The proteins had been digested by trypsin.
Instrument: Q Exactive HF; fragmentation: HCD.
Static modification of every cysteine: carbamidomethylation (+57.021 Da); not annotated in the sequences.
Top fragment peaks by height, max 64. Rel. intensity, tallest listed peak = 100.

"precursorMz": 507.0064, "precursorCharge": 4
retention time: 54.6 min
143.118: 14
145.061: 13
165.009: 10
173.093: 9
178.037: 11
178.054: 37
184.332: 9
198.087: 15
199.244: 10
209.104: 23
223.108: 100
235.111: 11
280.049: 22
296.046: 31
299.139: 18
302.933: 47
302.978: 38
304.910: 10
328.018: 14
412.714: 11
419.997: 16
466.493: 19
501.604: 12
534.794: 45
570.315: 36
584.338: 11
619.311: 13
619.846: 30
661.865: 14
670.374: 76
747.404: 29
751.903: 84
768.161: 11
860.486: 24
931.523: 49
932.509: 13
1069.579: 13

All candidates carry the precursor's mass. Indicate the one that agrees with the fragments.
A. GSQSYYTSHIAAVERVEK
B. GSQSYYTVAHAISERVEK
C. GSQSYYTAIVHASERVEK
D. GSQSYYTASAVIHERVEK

Selected: B, GSQSYYTVAHAISERVEK.

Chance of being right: 0.99
Ions assigned:
747.40,y6
860.49,y7
931.52,y8
534.79,y9^2
570.32,y10^2
619.85,y11^2
670.37,y12^2
751.90,y13^2
501.60,y13^3
145.06,b2
661.87,y12-NH3^2
209.10,int(AH)